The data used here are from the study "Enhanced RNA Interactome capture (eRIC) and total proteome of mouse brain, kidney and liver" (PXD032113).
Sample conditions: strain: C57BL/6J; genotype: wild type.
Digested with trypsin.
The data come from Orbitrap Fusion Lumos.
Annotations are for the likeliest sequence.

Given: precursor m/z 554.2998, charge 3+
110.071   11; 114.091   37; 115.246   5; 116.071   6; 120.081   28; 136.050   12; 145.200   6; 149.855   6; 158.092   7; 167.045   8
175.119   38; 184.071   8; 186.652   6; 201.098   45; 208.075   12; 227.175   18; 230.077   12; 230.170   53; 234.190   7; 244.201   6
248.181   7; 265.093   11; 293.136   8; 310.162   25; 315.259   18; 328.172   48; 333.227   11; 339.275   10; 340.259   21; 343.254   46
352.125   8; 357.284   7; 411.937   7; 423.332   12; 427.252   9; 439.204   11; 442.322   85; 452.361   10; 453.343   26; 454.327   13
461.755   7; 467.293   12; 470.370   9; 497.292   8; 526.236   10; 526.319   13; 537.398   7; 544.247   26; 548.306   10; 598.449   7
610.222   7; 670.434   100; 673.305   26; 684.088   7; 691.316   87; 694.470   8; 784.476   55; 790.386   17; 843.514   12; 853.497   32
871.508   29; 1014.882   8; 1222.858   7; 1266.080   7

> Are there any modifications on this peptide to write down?
Yes: a TMT 6/10/11-plex tag on the N-terminus and oxidation on H11.

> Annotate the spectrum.
175.119 y1, 328.172 y2, 544.247 y4, 691.316 y5, 790.386 y6, 343.254 b1, 442.322 b2, 670.434 b4, 784.476 b5, 871.508 b6, 158.092 y1-NH3, 310.162 y2-H2O, 439.204 y3-H2O, 526.236 y4-H2O, 673.305 y5-H2O, 537.398 b3-H2O, 853.497 b6-H2O, 315.259 a1, 843.514 a6, 230.077 internal-DN, 110.071 immonium H, 120.081 immonium F, 230.170 cleaved tag

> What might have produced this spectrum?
{"[+229.1629]-IVLDNSVFSEH[+15.9949]R": "90%"}